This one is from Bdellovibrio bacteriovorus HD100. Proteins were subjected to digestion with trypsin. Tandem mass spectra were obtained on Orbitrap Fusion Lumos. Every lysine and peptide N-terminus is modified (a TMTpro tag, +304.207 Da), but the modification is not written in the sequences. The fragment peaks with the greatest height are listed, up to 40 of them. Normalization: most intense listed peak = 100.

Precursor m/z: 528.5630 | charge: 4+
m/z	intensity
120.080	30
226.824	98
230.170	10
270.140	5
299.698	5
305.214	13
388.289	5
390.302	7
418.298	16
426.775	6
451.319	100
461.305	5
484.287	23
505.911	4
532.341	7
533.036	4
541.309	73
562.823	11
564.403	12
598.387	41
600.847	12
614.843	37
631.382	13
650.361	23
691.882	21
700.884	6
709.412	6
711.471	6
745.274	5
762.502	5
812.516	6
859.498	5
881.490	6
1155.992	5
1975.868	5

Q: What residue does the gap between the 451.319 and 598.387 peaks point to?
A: Observed difference: 147.068. Matching residue: phenylalanine (F). Residue mass: 147.068.

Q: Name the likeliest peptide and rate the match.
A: DKDNFATLFK (99%)

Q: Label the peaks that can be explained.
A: 451.319 = y1; 598.387 = y2; 299.698 = y2++; 711.471 = y3; 812.516 = y4; 426.775 = b2++; 484.287 = b3++; 541.309 = b4++; 614.843 = b5++; 650.361 = b6++; 700.884 = b7++; 691.882 = b7-H2O++; 120.080 = imm(F); 305.214 = tag ion

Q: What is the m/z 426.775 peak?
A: The ion observed at m/z 426.775 is b2++. It represents the first 2 residues (DK), charge 2+.